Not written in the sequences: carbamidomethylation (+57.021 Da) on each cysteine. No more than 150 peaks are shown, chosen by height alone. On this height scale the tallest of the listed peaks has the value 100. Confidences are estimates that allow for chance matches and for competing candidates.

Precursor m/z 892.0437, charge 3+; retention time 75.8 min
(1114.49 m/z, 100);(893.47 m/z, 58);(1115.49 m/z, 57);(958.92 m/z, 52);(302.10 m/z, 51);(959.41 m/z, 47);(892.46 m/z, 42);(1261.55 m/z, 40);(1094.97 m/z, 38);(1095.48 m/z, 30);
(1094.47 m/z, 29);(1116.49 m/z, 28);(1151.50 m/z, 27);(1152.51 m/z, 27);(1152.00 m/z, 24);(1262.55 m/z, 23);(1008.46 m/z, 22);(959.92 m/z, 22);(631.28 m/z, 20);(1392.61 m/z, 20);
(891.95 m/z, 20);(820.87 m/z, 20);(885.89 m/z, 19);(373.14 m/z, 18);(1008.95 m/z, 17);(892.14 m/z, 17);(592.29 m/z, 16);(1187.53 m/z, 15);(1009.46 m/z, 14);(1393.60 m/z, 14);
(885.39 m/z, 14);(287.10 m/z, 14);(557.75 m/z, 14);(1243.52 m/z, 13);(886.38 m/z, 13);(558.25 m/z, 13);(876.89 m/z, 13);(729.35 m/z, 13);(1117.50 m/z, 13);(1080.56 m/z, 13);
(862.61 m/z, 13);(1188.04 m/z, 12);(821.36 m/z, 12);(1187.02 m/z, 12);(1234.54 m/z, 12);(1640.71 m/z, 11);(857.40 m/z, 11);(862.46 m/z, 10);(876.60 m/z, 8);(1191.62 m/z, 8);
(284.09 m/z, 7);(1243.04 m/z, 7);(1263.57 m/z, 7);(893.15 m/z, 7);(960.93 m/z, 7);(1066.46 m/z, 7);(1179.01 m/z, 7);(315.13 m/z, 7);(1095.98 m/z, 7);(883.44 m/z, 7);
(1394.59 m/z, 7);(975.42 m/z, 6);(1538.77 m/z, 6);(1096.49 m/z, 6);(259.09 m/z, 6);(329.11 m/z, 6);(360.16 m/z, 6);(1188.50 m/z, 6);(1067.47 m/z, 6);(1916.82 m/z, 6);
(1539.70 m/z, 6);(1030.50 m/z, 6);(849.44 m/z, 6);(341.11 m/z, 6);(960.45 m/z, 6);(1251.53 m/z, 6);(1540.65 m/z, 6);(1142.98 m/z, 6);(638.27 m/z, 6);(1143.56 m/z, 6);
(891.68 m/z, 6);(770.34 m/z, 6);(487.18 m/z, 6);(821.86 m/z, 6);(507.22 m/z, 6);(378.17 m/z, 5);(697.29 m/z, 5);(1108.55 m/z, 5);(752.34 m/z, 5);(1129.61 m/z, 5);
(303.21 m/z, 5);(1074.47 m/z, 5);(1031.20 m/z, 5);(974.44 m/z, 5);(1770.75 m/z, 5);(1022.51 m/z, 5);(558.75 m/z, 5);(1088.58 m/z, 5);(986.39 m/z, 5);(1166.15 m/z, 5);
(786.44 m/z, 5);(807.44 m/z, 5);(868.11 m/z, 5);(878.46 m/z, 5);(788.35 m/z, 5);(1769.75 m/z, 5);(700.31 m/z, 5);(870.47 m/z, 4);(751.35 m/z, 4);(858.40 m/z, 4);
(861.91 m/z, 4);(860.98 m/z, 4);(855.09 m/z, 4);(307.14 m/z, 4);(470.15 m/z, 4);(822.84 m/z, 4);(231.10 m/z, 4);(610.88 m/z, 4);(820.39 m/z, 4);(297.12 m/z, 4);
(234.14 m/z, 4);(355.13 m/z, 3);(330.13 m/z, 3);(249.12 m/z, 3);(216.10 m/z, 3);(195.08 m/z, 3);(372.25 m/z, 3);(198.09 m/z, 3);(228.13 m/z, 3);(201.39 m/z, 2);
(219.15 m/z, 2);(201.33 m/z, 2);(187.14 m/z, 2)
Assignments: {"303.21": "y2", "592.29": "y4", "729.35": "y5", "857.40": "y6", "1114.49": "y8", "557.75": "y8^2", "1261.55": "y9", "631.28": "y9^2", "1392.61": "y10", "770.34": "y11^2", "1640.71": "y12", "820.87": "y12^2", "1769.75": "y13", "885.39": "y13^2", "1916.82": "y14", "958.92": "y14^2", "1008.46": "y15^2", "1094.47": "y17^2", "1151.50": "y18^2", "1187.02": "y19^2", "1251.53": "y20^2", "302.10": "b2", "373.14": "b3", "487.18": "b4", "1142.98": "y18-17^2", "1243.04": "y20-17^2", "284.09": "b2-18", "355.13": "b3-18", "470.15": "b4-17", "231.10": "internal ET", "249.12": "internal TF", "287.10": "internal NGD", "297.12": "internal EAN-18", "315.13": "internal EAN", "360.16": "internal FET-18", "378.17": "internal FET", "558.25": "y8^2 M+1", "558.75": "y8^2 M+2", "821.36": "y12^2 M+1", "821.86": "y12^2 M+2", "858.40": "y6 M+1", "885.89": "y13^2 M+1", "886.38": "y13^2 M+2", "959.41": "y14^2 M+1", "959.92": "y14^2 M+2", "1008.95": "y15^2 M+1", "1094.97": "y17^2 M+1", "1095.48": "y17^2 M+2", "1095.98": "y17^2 M+3", "1115.49": "y8 M+1", "1116.49": "y8 M+2", "1117.50": "y8 M+3", "1152.00": "y18^2 M+1", "1152.51": "y18^2 M+2", "1187.53": "y19^2 M+1", "1262.55": "y9 M+1", "1393.60": "y10 M+1", "1770.75": "y13 M+1"}
Potential peptides:
#1 [Carbamyl]-EEANGDVFETFMFPCQHCERK 99%
Modifications: carbamylation on the N-terminus
Theoretical neutral mass: 2673.1046 Da
Intensity explained: 65%
Backbone bonds with an ion: 16 of 20
Protein: PR domain zinc finger protein 2 (PRDM2, Q13029)
Location: 348-368
Order not fixed by the main ion series: G5-D6, P14-C15, C18-E19, R20-K21

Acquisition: The sample was sourced from Homo sapiens. Proteolysis: trypsin. Fragmentation | HCD.